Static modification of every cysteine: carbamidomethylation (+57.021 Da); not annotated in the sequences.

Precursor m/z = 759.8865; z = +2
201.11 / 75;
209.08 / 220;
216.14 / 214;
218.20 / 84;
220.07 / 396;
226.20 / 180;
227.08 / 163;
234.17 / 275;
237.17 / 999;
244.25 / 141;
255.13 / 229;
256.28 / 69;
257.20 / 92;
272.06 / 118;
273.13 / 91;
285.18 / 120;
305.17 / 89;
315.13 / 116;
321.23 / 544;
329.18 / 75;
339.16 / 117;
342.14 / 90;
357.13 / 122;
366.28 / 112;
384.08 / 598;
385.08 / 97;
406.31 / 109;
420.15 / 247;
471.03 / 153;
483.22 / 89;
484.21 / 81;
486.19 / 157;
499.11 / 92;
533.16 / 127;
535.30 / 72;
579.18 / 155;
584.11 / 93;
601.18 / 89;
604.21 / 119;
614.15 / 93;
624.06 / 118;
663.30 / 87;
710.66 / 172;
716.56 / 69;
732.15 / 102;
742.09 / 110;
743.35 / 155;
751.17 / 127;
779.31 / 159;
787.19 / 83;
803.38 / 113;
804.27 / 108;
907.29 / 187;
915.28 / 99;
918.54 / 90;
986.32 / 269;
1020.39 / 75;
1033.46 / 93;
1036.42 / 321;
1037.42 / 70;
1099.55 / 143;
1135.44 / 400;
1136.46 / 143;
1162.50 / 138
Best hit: KDIEDDAQALVSSK
Match probability: 0.99
Formula: C63H107N17O26
Calculated monoisotopic mass: 1517.7573 Da
Precursor error: +0.7 ppm
Bonds covered: 11 of 13
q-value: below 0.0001
Protein: Two-component system WalR/WalK regulatory protein YycI (yycI, Q45612)
Species: Bacillus subtilis
Observed mass: 1517.758 Da
Stretches of unproven order: K1-D2, S13-K14
Peak assignments:
201.11 / 75 = ?;
209.08 / 220 = ?;
216.14 / 214 = a(2) or y(2)-H2O;
218.20 / 84 = ?;
220.07 / 396 = ?;
226.20 / 180 = b(2)-H2O;
227.08 / 163 = ?;
234.17 / 275 = y(2);
237.17 / 999 = ?;
244.25 / 141 = b(2);
255.13 / 229 = ?;
256.28 / 69 = ?;
257.20 / 92 = ?;
272.06 / 118 = ?;
273.13 / 91 = ?;
285.18 / 120 = ?;
305.17 / 89 = ?;
315.13 / 116 = ?;
321.23 / 544 = y(3);
329.18 / 75 = a(3);
339.16 / 117 = b(3)-H2O;
342.14 / 90 = ?;
357.13 / 122 = b(3);
366.28 / 112 = ?;
384.08 / 598 = ?;
385.08 / 97 = ?;
406.31 / 109 = ?;
420.15 / 247 = y(4);
471.03 / 153 = ?;
483.22 / 89 = ?;
484.21 / 81 = ?;
486.19 / 157 = b(4);
499.11 / 92 = ?;
533.16 / 127 = y(5);
535.30 / 72 = ?;
579.18 / 155 = ?;
584.11 / 93 = b(5)-NH3;
601.18 / 89 = b(5);
604.21 / 119 = y(6);
614.15 / 93 = ?;
624.06 / 118 = ?;
663.30 / 87 = ?;
710.66 / 172 = ?;
716.56 / 69 = b(6);
732.15 / 102 = ?;
742.09 / 110 = ?;
743.35 / 155 = ?;
751.17 / 127 = precursor-H2O++;
779.31 / 159 = ?;
787.19 / 83 = b(7);
803.38 / 113 = y(8);
804.27 / 108 = ?;
907.29 / 187 = ?;
915.28 / 99 = b(8);
918.54 / 90 = y(9);
986.32 / 269 = b(9);
1020.39 / 75 = ?;
1033.46 / 93 = y(10);
1036.42 / 321 = ?;
1037.42 / 70 = ?;
1099.55 / 143 = b(10);
1135.44 / 400 = ?;
1136.46 / 143 = ?;
1162.50 / 138 = y(11)

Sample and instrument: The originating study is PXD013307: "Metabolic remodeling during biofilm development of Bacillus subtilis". Taxon: Bacillus subtilis subsp. subtilis NCIB 3610 = ATCC 6051 = DSM 10. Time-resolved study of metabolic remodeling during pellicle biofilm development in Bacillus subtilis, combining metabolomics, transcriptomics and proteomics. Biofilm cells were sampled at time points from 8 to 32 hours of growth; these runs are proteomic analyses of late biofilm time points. Digested with trypsin. Frag. method: HCD. Fragment tolerance: 0.5 m/z.